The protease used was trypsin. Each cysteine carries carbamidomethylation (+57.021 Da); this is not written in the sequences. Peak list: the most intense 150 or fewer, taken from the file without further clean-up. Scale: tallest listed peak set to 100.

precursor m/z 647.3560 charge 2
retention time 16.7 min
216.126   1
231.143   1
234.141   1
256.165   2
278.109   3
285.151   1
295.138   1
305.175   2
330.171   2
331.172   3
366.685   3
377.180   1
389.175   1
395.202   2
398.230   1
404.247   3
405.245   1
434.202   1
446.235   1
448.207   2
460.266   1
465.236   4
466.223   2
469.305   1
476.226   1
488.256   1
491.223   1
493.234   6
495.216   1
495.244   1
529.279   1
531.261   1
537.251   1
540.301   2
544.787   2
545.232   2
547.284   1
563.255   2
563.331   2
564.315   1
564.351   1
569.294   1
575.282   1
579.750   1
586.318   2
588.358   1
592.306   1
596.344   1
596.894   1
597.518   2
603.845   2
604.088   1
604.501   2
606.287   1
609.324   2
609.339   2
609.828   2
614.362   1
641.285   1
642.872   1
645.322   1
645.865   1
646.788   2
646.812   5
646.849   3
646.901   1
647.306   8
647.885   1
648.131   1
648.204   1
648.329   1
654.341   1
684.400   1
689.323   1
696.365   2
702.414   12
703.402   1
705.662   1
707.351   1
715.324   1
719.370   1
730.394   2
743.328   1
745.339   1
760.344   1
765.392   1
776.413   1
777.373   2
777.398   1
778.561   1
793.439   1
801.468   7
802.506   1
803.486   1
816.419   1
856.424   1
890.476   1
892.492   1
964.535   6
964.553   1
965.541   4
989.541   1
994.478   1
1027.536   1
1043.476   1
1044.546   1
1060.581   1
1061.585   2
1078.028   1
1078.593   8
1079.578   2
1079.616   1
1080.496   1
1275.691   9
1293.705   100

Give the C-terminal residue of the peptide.
Lysine, i.e. K.

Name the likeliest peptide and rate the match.
* SKNYVNAIVASK - high

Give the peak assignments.
234.141: y2, 305.175: y3, 330.171: b3, 404.247: y4, 493.234: b4, 564.315: a5, 575.282: b5-17, 588.358: y6, 592.306: b5, 603.845: y11^2+, 684.400: y7-18, 689.323: b6-17, 702.414: y7, 760.344: b7-17, 777.398: b7, 801.468: y8, 890.476: b8, 964.553: y9, 989.541: b9, 1060.581: b10, 1078.593: y10, 1293.705: precursor

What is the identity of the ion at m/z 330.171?
That's b3 at m/z 330.171, in other words the first 3 residues (SKN), charge 1+.

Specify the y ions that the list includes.
y2, y3, y4, y6, y7, y8, y9, y10 and y11.

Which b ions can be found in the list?
b3, b4, b5, b7, b8, b9 and b10.